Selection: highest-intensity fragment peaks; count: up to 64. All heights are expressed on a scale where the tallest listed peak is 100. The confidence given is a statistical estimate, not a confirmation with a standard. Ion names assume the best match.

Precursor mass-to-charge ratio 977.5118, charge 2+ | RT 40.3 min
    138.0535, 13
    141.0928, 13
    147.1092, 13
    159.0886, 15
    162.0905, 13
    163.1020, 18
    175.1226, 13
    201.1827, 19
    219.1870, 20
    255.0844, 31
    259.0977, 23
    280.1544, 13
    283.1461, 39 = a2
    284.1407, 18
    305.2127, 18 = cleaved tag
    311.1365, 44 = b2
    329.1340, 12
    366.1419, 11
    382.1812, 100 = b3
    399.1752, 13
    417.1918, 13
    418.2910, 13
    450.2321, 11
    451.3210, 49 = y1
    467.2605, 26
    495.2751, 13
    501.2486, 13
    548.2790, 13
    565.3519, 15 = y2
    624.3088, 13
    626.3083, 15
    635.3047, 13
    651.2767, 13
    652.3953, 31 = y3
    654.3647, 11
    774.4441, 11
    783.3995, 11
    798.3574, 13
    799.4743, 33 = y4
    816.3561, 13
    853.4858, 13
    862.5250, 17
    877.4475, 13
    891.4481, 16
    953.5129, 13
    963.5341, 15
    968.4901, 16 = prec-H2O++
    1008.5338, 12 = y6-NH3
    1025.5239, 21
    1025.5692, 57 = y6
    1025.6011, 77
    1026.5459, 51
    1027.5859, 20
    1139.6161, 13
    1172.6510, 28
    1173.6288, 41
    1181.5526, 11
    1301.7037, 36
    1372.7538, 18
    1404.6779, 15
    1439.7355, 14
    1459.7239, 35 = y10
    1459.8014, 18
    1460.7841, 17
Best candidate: FYAISAEFPEFSNK(itraq8) [0.99]
Modifications: an iTRAQ 8-plex tag on K14; Calculated mass: 1952.9827 Da; Precursor mass error: +13.5 ppm; Bonds covered: 8 of 13; Precursor neutral mass: 1953.009 Da

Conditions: The sample derives from Arachis hypogaea. Sample conditions: run type: fraction series; material: shell; extract: high-pH reversed-phase peptide fraction; itraq channels: mixed treatment conditions. enzyme=trypsin. The peptides were measured on TripleTOF 5600.